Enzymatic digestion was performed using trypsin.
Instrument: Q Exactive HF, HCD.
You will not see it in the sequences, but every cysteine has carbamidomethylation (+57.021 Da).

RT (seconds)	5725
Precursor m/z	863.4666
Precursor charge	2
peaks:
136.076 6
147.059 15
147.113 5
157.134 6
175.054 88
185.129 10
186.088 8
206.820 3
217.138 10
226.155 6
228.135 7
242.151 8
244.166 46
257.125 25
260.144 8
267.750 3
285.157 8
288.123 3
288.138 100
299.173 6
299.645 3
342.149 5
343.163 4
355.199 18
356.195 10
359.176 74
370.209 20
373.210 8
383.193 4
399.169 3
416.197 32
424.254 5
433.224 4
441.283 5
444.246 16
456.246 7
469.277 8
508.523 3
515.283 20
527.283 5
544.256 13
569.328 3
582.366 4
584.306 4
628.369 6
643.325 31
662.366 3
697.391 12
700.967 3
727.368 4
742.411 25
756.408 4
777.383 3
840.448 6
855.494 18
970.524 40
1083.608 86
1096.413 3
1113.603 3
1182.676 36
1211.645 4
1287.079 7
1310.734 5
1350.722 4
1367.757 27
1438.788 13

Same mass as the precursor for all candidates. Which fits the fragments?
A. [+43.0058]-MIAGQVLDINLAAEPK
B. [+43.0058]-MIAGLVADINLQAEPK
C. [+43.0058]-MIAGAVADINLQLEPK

It's A: [+43.0058]-MIAGQVLDINLAAEPK. The matched b and y ions number 22 for A, 11 for B and 10 for C.

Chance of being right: 90%
Fragment ions:
288.138	b2+
175.054	b1+
1083.608	y10+
359.176	b3+
244.166	y2+
970.524	y9+
1182.676	y11+
416.197	b4+
643.325	b6+
1367.757	y13+
257.125	int(AGQ)
742.411	y7+
370.209	int(IAGQ)
515.283	y5+
855.494	y8+
355.199	y3-H2O+
444.246	y4+
147.059	a1+
1438.788	y14+
544.256	b5+
185.129	int(IA)
356.195	int(AGQV)
373.210	y3+
260.144	a2+
186.088	int(GQ)
285.157	int(GQV)
242.151	int(IAG)
228.135	int(QV)
456.246	int(QVLD)
157.134	int(IA-CO)
299.173	int(NLA)
226.155	y2-H2O+
628.369	y6+
147.113	y1+
1310.734	y12+
1211.645	b11+
756.408	b7+
343.163	int(DIN)
1350.722	y13-NH3+